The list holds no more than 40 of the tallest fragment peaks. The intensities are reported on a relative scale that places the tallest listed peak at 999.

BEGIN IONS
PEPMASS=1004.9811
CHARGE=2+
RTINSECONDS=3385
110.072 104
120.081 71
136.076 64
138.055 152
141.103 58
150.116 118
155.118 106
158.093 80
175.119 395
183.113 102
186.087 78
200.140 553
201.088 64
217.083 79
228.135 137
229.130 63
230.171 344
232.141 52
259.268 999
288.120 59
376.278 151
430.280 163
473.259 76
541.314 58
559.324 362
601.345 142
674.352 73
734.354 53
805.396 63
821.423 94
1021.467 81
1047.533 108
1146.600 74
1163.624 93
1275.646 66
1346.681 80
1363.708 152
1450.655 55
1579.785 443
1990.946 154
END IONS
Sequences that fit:
* NISDSEAEVSRFDEAIAR, 99%
Chemical formula: C83H133N25O33
Precursor error: -1.1 ppm
Share of listed intensity explained: 53%
Cleavages seen: 9 of 17
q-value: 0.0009
From protein: Phosphoenolpyruvate-protein phosphotransferase (ptsI, P08838)
Residues: 32-49
Protein's organism: Bacillus subtilis
Precursor neutral mass: 2007.948 Da
Order taken from the database: N1-I2, S3-D4, S5-E6, A7-E8, V9-R11, A15-A17
Peaks accounted for: 200.14 -> a2, 1579.79 -> y14, 175.12 -> y1, 559.32 -> y5, 430.28 -> y4, 1363.71 -> y12, 228.14 -> b2, 1047.53 -> y9-NH3, 821.42 -> y7, 1163.62 -> y10, 158.09 -> y1-NH3, 1346.68 -> y12-NH3, 217.08 -> int. SE, 1146.60 -> y10-NH3, 674.35 -> y6, 120.08 -> immonium F, 1275.65 -> y11-NH3, 201.09 -> int. EA, 229.13 -> y2-NH3, 288.12 -> int. SEA, 541.31 -> y5-H2O, 1450.66 -> b13

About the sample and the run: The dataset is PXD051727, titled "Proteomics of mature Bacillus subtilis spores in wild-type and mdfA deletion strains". Sample origin: Bacillus subtilis PY79. Recorded for this sample: strain: PY79; material: mature spores; extract: high pH reversed-phase peptide fraction; fraction: 1. Enzymatic digestion was performed using trypsin. MS instrument: Orbitrap Fusion.